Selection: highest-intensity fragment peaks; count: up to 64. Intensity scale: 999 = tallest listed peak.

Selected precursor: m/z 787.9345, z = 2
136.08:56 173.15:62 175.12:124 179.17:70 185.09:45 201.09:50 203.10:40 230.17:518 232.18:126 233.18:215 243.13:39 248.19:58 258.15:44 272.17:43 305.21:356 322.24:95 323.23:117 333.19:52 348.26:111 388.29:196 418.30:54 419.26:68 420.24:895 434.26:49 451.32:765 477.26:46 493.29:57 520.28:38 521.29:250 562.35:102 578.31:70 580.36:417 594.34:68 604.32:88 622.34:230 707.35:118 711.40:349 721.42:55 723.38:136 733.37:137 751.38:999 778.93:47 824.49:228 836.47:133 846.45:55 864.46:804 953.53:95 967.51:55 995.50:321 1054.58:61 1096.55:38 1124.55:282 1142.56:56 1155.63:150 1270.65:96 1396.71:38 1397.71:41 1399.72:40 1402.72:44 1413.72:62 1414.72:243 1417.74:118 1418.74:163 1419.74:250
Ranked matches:
* (tmtpro)-DTTELMEK(tmtpro) | 0.99
Mods: a TMTpro tag on the N-terminus and a TMTpro tag on K8
Molecular formula: C55[13C]14H117N11[15N]4O23S
Theoretical neutral mass: 1573.8519 Da
Precursor error: +1.6 ppm
Matched intensity: 67%
Bonds covered: 7 of 7
Precursor neutral mass: 1573.854 Da
Residues whose order the peaks leave open: none
What each peak is:
* 451.32 = y1
* 580.36 = y2
* 711.40 = y3
* 824.49 = y4
* 953.53 = y5
* 1054.58 = y6
* 1155.63 = y7
* 420.24 = b1
* 521.29 = b2
* 622.34 = b3
* 751.38 = b4
* 864.46 = b5
* 995.50 = b6
* 1124.55 = b7
* 562.35 = y2-H2O
* 604.32 = b3-H2O
* 733.37 = b4-H2O
* 846.45 = b5-H2O
* 493.29 = a2
* 594.34 = a3
* 723.38 = a4
* 836.47 = a5
* 967.51 = a6
* 1096.55 = a7
* 778.93 = precursor-H2O++
* 185.09 = int(TT-H2O)
* 203.10 = int(TT)
* 243.13 = int(EL)
* 305.21 = cleaved tag

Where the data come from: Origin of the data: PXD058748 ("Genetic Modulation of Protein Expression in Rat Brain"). The sample comes from Rattus norvegicus. Experimental condition: material: whole brain. The proteins had been digested by trypsin. Acquisition details: instrument Orbitrap Fusion, fragmentation HCD.